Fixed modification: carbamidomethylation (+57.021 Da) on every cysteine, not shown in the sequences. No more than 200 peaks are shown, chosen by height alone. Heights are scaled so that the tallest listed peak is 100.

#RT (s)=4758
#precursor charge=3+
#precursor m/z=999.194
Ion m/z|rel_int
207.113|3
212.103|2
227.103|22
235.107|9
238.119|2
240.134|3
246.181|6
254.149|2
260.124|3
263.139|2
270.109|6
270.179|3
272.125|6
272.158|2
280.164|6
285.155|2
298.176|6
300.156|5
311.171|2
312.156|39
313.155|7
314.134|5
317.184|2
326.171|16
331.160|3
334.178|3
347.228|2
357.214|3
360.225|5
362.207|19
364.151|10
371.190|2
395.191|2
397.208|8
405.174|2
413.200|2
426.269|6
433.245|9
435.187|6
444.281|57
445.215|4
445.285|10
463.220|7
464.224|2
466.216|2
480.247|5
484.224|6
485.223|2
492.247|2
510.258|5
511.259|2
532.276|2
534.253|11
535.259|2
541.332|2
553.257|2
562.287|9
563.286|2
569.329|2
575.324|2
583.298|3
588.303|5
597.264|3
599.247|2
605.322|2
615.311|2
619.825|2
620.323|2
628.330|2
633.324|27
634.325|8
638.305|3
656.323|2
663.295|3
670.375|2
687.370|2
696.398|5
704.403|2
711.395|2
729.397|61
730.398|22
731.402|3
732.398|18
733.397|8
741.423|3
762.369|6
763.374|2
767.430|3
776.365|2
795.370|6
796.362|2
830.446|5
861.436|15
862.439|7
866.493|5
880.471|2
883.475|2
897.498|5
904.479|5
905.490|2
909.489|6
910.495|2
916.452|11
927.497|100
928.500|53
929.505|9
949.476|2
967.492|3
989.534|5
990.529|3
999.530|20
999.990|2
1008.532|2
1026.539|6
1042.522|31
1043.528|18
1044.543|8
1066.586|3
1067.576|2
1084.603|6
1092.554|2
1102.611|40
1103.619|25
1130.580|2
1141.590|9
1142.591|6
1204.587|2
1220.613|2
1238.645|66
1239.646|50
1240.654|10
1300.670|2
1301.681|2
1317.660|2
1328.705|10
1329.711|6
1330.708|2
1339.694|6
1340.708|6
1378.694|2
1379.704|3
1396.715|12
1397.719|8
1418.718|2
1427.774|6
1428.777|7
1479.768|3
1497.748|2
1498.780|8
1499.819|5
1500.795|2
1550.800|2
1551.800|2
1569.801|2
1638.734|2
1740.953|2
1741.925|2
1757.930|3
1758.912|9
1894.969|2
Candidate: VVYAEAVEKLPEVATGTPVDPTPGMPTVK
Confidence: almost certain, 99%
Modifications: none
Share of listed intensity explained: 79%
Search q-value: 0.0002
Order taken from the database: V1-Y3, P11-E12, A14-T15, P23-G24, V28-K29
Fragment matches: y9+ (927.497); y12+ (1238.645); y7+ (729.397); y4+ (444.281); y9+ isotope (928.500); y12+ isotope (1239.646); b10+ (1102.611); PVD internal (312.156); y10+ (1042.522); b6+ (633.324); b10+ isotope (1103.619); PE internal (227.103); y7+ isotope (730.398); b3+ (362.207); y10+ isotope (1043.528); b7+ (732.398); PEV internal (326.171); b8+ (861.436); y14+ (1396.715); b12+ (1328.705); YAE internal (364.151); y4+ isotope (445.285); y12+ 2nd isotope (1240.654); y9+ 2nd isotope (929.505); YA internal (235.107); b4+ (433.245); b5+ (562.287); y11+ (1141.590); PEVA internal (397.208); b6+ isotope (634.325); b7+ isotope (733.397); y14+ isotope (1397.719); VYAE internal (463.220); b8+ isotope (862.439); b13+ isotope (1428.777); TPV-H2O internal (280.164); y13+ (1339.694); y2+ (246.181); b20-NH3++ (1026.539); y9-H2O+ (909.489); y11+ isotope (1142.591); y4-H2O+ (426.269); y13+ isotope (1340.708); YAEA internal (435.187); b12+ isotope (1329.711); b13+ (1427.774); AEA internal (272.125); PTPGM internal (484.224); b10-H2O+ (1084.603); TPV internal (298.176); b9+ (989.534); y8+ (830.446); PVDPT internal (510.258); DPT internal (314.134); EAV internal (300.156); VYA internal (334.178); b17+ (1757.930); ATGT internal (331.160); YA-CO internal (207.113); TGT internal (260.124); VEK internal (357.214); y14-H2O+ isotope (1379.704); y7+ 2nd isotope (731.402); y16-H2O+ (1550.800); y16-H2O+ isotope (1551.800); y9-H2O+ isotope (910.495); y12++ isotope (620.323); b12+ 2nd isotope (1330.708); VAT-H2O internal (254.149); b5+ isotope (563.286); y12++ (619.825); TPVD internal (413.200); AEAV internal (371.190); y5+ (575.324); y14-H2O+ (1378.694); y3+ (347.228); PVDPT internal isotope (511.259); VAT internal (272.158); VYAE internal isotope (464.224); PTPGM internal isotope (485.223); VY internal (263.139); a7+ (704.403); b6-H2O+ (615.311)

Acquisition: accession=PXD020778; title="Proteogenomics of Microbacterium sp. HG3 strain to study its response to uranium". Organism: Microbacterium sp. The sample: strain: HG3. The digesting enzyme was trypsin. The instrument used was Q Exactive HF.